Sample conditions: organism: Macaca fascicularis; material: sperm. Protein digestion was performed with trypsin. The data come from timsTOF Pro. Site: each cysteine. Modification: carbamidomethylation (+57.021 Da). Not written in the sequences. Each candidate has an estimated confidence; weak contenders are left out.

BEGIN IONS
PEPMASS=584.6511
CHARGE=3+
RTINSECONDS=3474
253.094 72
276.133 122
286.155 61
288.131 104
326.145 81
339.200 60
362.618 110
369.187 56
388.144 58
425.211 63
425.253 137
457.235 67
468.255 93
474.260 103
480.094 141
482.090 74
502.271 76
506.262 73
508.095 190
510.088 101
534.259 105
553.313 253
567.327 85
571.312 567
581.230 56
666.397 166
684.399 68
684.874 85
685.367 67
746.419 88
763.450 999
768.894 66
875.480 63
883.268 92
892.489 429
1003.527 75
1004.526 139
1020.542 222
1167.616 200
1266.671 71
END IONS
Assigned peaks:
- y3 +LHR, 425.253
- y4 +Q, 553.313
- y5 +I, 666.397
- y6 +P, 763.450
- y7 +E, 892.489
- y8 +Q, 1020.542
- y9 +F, 1167.616
- y10 +V, 1266.671
- y6-NH3, 746.419
- y8-NH3, 1003.527
- y8-NH3^2, 502.271
- y12-NH3^2, 768.894
- b4-H2O, 468.255
- b5-H2O, 567.327
- int. FQ, 276.133
- int. WT, 288.131
- int. PIQ, 339.200
Proposed sequence: VVWTVFQEPIQLHR (99%)
Mods: none; Monoisotopic mass: 1750.9519 Da; Precursor mass error: -11.6 ppm; Intensity explained: 57%; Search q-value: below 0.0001; Precursor neutral mass: 1750.931 Da; Order not fixed by the main ion series: V1-T4, L12-R14